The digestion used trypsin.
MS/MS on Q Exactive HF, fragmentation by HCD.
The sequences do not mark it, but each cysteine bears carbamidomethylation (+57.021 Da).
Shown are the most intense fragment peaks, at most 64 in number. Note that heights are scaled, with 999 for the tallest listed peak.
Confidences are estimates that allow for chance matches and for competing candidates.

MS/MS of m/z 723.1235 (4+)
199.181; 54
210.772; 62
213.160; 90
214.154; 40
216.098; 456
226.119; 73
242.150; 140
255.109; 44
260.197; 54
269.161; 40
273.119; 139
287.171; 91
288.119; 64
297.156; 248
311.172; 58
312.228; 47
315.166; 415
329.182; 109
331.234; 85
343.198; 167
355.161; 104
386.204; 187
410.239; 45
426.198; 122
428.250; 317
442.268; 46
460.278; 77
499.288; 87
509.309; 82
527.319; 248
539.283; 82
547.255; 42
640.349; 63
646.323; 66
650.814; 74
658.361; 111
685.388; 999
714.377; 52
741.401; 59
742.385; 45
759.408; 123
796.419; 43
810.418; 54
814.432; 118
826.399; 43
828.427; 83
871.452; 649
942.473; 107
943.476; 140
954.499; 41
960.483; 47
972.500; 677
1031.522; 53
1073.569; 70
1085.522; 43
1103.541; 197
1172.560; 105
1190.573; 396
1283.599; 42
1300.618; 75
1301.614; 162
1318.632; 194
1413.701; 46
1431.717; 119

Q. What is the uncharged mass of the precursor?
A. Take the m/z, subtract 1.00728, multiply what remains by 4, and you get 2888.465 Da.

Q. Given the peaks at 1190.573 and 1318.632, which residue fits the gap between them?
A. The separation is 128.059, consistent with glutamine (Q) at residue mass 128.059.

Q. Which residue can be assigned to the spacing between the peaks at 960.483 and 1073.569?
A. Here the gap is 113.086, a match for leucine or isoleucine (L/I) with its residue mass of 113.084.

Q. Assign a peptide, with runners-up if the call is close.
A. NTVIVMTSNLGSQIIQSMTGEPQEAIK (prob. 99%)

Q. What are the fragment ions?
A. 685.388 [y6]; 972.500 [y9]; 871.452 [y8]; 216.098 [b2]; 315.166 [b3]; 1190.573 [y11]; 428.250 [b4]; 527.319 [b5]; 297.156 [b3-H2O]; 1103.541 [y10]; 1318.632 [y12]; 386.204 [int. LGSQ]; 343.198 [y6++]; 1301.614 [y12-NH3]; 242.150 [int. QI]; 273.119 [int. GSQ]; 759.408 [b7]; 426.198 [int. PQEA]; 1431.717 [y13]; 814.432 [y7]; 658.361 [b6]; 329.182 [int. SQI]; 942.473 [b9-H2O]; 1172.560 [y11-H2O]; 355.161 [int. EPQ]; 287.171 [a3]; 213.160 [int. VI]; 331.234 [y3]; 828.427 [b8-H2O]; 509.309 [b5-H2O]; 539.283 [int. PQEAI]; 460.278 [y4]; 1300.618 [y12-H2O]; 650.814 [y12-H2O++]; 226.119 [int. PQ]; 1073.569 [b10]; 288.119 [int. TGE]; 640.349 [b6-H2O]; 741.401 [b7-H2O]; 311.172 [int. SQI-H2O]; 260.197 [y2]; 960.483 [b9]; 312.228 [int. VIV]; 1413.701 [y13-H2O]; 442.268 [y4-H2O]; 742.385 [b7-NH3]; 410.239 [b4-H2O]; 255.109 [int. GSQ-H2O]; 796.419 [y7-H2O]; 1085.522 [y10-H2O]; 214.154 [int. QI-CO]